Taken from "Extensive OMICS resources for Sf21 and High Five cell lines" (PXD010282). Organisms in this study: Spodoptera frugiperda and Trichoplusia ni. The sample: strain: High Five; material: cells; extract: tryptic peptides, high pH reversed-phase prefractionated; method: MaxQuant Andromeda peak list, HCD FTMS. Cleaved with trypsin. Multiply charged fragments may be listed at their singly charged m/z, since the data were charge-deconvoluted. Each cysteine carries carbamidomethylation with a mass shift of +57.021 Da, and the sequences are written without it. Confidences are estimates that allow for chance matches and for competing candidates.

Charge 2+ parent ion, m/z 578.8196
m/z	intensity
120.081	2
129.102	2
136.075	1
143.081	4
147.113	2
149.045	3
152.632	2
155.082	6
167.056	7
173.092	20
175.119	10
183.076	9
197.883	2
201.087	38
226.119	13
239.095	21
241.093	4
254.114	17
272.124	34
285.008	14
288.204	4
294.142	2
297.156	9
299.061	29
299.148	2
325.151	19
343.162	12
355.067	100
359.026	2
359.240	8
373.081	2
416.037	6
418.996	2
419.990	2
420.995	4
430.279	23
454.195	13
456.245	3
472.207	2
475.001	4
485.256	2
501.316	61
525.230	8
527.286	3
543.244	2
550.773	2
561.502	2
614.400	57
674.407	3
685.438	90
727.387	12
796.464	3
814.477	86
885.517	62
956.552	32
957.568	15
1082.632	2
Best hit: EAAAEALAAALR
Match probability: 99%
PTMs: none
Error: -0.1 ppm
Matched intensity: 68%
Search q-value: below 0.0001
Observed mass: 1155.625 Da
Stretches of unproven order: E1-A2
Peak identities: [(143.08, "int(AA)"), (173.09, "a2"), (175.12, "y1"), (183.08, "b2-H2O"), (201.09, "b2"), (254.11, "b3-H2O"), (272.12, "b3"), (288.20, "y2"), (325.15, "b4-H2O"), (343.16, "b4"), (359.24, "y3"), (430.28, "y4"), (454.20, "b5-H2O"), (472.21, "b5"), (501.32, "y5"), (525.23, "b6-H2O"), (543.24, "b6"), (614.40, "y6"), (685.44, "y7"), (796.46, "y8-H2O"), (814.48, "y8"), (885.52, "y9"), (956.55, "y10")]